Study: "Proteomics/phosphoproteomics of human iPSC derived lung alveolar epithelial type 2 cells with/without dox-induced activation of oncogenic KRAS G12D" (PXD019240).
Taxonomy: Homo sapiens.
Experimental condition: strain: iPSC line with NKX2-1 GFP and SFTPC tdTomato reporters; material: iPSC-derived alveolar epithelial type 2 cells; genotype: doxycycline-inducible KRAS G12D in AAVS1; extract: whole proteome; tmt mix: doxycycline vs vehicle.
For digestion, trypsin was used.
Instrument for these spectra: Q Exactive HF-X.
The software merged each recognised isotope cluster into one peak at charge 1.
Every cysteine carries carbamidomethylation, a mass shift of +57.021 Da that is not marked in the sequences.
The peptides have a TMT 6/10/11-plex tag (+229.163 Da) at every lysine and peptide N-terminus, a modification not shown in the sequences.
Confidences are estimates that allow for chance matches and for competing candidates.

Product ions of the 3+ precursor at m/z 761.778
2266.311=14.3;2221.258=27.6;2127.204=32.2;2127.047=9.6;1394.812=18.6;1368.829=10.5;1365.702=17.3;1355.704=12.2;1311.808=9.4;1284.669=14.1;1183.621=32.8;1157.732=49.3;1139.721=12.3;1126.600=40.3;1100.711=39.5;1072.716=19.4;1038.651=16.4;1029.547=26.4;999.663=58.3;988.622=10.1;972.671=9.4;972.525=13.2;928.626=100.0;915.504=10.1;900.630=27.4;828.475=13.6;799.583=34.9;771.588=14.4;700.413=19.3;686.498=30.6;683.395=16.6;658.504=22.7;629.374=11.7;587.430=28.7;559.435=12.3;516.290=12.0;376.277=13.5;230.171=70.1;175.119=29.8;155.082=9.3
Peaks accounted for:
y1 +R 175.119
y4 +NNL 516.290
y5 +I 629.374
y6 +A 700.413
y7 +Q 828.475
y8 +S 915.504
y9 +G 972.525
y10 +G 1029.547
y11 +P 1126.600
y12 +G 1183.621
y13 +T 1284.669
y14 +A 1355.704
b1 +K 587.430
b2 +V 686.498
b3 +L 799.583
b4 +E 928.626
b5 +A 999.663
b6 +T 1100.711
b7 +G 1157.732
b9 +PG 1311.808
b10 +G 1368.829
b7-18 1139.721
a1 559.435
a2 658.504
a3 771.588
a4 900.630
a6 1072.716
internal-GP 155.082
tag ion 230.171
Proposed sequence: KVLEATGPGGSQAINNLR
Estimated confidence: secure
Not ruled out: none found
Monoisotopic mass: 2282.3112 Da; Matched intensity: 81%; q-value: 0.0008; Protein's organism: Homo sapiens; Order not shown by the fragments: N15-L17